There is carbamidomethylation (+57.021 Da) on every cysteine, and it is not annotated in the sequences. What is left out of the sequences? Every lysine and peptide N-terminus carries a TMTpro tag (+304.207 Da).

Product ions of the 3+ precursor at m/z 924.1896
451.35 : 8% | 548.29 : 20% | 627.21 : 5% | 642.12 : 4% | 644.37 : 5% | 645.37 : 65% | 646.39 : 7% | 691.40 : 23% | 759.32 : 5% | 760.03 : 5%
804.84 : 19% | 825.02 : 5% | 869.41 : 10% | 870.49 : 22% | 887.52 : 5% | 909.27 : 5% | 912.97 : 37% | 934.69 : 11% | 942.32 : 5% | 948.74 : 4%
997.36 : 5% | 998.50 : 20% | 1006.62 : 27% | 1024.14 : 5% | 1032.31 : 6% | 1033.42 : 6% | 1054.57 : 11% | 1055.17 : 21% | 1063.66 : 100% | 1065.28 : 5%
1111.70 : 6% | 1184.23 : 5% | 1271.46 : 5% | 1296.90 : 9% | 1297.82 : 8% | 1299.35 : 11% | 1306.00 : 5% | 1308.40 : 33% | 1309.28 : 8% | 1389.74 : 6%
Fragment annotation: 451.35 -> y1, 548.29 -> y2, 645.37 -> y3, 646.39 -> y3 M+1, 691.40 -> b7++, 759.32 -> y4, 804.84 -> b9++, 869.41 -> y5-H2O or b10-H2O++, 870.49 -> y5-NH3, 887.52 -> y5, 998.50 -> y6-NH3, 1006.62 -> b12++, 1033.42 -> y12++, 1054.57 -> b13-H2O++, 1063.66 -> b13++, 1389.74 -> y9
Candidate peptides:
- TVTVKEDQVM[Oxidation]QQNPPK (prob. 99%)
Modified residues: oxidation on M10
Formula: C102[13C]21H207N25[15N]6O37S
Theoretical neutral mass: 2769.5517 Da
Mass error: -1.7 ppm
Share of listed intensity explained: 62%
Cleavages seen: 8 of 15
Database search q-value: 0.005
Protein's organism: Homo sapiens
Order not fixed by the main ion series: T1-V4, K5-D7, Q8-V9, M10-Q11

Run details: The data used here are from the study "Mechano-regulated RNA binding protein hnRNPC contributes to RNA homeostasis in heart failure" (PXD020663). The sample was prepared from Homo sapiens. Protease: trypsin. Instrument = Orbitrap Fusion Lumos; fragmentation = CID. Fragments were measured at unit resolution, so match them within 0.5 m/z.